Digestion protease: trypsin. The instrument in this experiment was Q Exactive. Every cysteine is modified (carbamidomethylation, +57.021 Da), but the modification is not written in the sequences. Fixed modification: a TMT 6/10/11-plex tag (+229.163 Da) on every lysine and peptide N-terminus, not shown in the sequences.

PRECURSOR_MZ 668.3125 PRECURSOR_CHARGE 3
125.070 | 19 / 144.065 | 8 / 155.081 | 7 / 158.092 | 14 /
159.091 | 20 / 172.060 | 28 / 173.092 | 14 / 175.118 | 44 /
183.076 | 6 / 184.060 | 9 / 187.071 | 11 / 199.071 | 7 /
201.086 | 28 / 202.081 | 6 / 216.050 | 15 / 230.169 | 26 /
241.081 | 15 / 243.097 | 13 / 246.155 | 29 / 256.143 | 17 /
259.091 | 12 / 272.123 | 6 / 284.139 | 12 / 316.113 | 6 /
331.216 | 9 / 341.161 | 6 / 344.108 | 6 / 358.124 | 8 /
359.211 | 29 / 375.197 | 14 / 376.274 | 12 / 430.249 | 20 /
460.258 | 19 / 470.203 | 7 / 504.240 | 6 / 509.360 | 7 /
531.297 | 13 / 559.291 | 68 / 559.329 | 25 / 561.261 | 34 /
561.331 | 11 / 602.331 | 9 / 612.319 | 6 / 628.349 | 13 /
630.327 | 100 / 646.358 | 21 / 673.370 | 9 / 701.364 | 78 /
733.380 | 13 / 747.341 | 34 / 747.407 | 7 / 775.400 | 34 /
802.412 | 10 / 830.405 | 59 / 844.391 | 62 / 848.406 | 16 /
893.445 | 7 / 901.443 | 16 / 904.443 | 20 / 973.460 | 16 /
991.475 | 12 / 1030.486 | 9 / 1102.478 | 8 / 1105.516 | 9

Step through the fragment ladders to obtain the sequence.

Precursor record: m/z 668.3125 | charge 3+ | neutral mass 2001.916 Da.

y series, read from the C-terminus, beginning at water plus a proton (19.018):
y1 175.118: +156.100 = R
y2 246.155: +71.037 = A
y3 375.197: +129.042 = E
y4 504.240: +129.043 = E
y5 561.261: +57.021 = G
y6 747.341: +186.080 = W
y7 844.391: +97.050 = P
y9 1102.478: +258.087 = perhaps E + E
Whole peptide (MH+) minus the last y ion: 900.44 = a gap of unknown composition

From the N-terminus, the b series, with one proton (1.007) as its origin:
b1 359.211: +358.204 = E with the terminal +229.16
b2 430.249: +71.038 = A
b3 559.291: +129.042 = E
b4 630.327: +71.036 = A
b5 701.364: +71.037 = A
b6 830.405: +129.041 = E
b7 901.443: +71.038 = A
b8 1030.486: +129.043 = E

Across the two ladders, b 1030.486 to the complement of y 844.391: 129.05 = E

The matched peptide reads EAEAAEAEEPWGEEAR and has a calculated mass of 2001.912 Da.

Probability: 0.99
Labelled peaks: 158.092 y1-NH3 | 159.091 Imm-W | 173.092 AE-CO internal | 175.118 y1 | 183.076 AE-H2O internal | 187.071 GE internal | 201.086 AE internal | 230.169 whole tag | 241.081 EE-H2O internal | 246.155 y2 | 256.143 PW-CO internal | 259.091 EE internal | 272.123 AEA internal | 284.139 PW internal | 316.113 GEE internal | 331.216 a1 | 341.161 PWG internal | 359.211 b1 | 375.197 y3 | 430.249 b2 | 470.203 EPWG internal | 504.240 y4 | 531.297 a3 | 559.291 b3 | 561.261 y5 | 602.331 a4 | 612.319 b4-H2O | 630.327 b4 | 673.370 a5 | 701.364 b5 | 747.341 y6 | 802.412 a6 | 830.405 b6 | 844.391 y7 | 901.443 b7 | 1030.486 b8 | 1102.478 y9